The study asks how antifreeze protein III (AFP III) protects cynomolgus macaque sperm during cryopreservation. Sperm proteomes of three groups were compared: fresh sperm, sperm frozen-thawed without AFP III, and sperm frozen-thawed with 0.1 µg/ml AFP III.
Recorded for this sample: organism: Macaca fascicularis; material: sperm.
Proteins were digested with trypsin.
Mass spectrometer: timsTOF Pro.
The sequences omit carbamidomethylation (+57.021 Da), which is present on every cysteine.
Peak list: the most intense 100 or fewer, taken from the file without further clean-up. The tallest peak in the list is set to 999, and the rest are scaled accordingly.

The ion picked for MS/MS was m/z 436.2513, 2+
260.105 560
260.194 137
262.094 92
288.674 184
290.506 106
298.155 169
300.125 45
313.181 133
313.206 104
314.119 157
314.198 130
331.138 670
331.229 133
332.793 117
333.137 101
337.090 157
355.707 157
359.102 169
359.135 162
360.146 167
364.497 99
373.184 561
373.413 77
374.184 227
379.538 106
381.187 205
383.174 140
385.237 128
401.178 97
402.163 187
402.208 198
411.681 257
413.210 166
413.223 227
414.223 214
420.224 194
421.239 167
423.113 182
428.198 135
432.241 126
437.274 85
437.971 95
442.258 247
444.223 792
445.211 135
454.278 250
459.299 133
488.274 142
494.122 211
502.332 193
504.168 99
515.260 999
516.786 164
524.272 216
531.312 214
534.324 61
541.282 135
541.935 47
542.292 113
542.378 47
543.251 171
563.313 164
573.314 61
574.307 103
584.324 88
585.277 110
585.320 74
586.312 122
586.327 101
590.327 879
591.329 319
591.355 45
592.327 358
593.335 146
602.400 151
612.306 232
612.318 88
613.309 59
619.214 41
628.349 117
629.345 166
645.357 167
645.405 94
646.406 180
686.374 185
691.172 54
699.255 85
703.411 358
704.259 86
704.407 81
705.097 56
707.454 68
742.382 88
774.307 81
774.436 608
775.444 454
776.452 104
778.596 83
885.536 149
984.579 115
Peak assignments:
y2	260.19
y3	331.23
y4	459.30
y5	590.33
y6	703.41
y7	774.44
b4	413.22
b5	541.28
b6	612.32
y4-NH3	442.26
y5-NH3	573.31
a6	584.32
y5 13C	591.33
y7 13C	775.44
y7 13C2	776.45
Leading candidate: PAIMQALK
Match confidence: moderate, 65%
Observed mass: 870.488 Da